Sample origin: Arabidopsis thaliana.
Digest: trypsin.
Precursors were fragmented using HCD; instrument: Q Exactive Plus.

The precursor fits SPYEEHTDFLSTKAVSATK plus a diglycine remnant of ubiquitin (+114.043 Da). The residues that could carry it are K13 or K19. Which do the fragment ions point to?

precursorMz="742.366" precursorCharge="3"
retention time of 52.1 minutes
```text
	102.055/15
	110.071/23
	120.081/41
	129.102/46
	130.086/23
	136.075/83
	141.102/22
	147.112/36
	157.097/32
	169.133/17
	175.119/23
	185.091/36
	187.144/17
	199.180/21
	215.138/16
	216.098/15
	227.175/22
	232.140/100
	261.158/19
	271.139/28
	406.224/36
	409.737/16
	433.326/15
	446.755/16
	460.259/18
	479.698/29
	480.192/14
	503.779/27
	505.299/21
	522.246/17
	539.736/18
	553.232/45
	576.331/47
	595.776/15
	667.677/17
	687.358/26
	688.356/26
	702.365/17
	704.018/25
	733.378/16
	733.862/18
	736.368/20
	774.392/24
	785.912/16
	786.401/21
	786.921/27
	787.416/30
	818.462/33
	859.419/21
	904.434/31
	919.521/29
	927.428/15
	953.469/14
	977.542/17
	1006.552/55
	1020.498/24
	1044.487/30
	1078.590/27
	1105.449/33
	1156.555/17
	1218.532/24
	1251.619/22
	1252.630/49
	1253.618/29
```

It sits on K13: SPYEEHTDFLSTK(gg)AVSATK. The signal assigned to y1 at 147.112, y4 at 406.224 and y6 at 576.331 is compatible with K13 and not with K19.

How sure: 99%
Explained peaks: 102.06 (E immonium); 110.07 (H immonium); 120.08 (F immonium); 129.10 (y1-H2O); 130.09 (y1-NH3); 136.08 (Y immonium); 147.11 (y1); 157.10 (a2); 185.09 (b2); 406.22 (y4); 409.74 (y7++); 460.26 (y8++); 480.19 (b8++); 503.78 (y9++); 505.30 (y5); 576.33 (y6); 733.38 (y13-NH3++); 736.37 (prec-H2O+++); 818.46 (y7); 919.52 (y8); 1006.55 (y9)